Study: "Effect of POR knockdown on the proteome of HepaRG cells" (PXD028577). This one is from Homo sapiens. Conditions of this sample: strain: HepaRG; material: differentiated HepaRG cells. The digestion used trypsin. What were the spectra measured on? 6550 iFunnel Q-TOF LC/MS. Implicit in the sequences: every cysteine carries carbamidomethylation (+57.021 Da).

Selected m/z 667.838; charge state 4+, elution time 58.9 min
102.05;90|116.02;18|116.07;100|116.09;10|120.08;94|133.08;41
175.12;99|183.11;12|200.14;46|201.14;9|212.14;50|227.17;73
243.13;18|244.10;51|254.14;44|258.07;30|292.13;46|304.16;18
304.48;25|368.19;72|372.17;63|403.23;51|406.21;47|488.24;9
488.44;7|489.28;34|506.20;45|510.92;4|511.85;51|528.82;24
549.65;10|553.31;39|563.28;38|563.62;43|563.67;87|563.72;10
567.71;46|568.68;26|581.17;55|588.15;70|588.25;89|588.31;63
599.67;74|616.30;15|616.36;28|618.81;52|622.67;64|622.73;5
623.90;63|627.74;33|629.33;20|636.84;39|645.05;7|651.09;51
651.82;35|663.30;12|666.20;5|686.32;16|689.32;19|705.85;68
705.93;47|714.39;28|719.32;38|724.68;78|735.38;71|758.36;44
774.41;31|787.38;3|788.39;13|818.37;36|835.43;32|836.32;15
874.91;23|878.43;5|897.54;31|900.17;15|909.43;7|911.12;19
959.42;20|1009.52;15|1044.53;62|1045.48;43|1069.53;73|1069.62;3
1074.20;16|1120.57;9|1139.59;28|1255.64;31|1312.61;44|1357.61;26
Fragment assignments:
mz,ion
102.05,imm(E)
120.08,imm(F)
175.12,y1
200.14,a2
304.16,y2
368.19,y6²⁺
403.23,y3
588.31,y5
616.30,b5
735.38,y6
1045.48,b9
1139.59,y10
Leading candidate: NLPQYVSNELLEEAFSVFGQVER (strong)
PTMs: none | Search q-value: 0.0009 | From protein: Non-POU domain-containing octamer-binding protein (NONO, Q15233) | Location: 154-176 | Measured neutral mass: 2667.323 Da | Order not shown by the fragments: N1-Y5, V6-E9, L10-E13, A14-V17, G19-Q20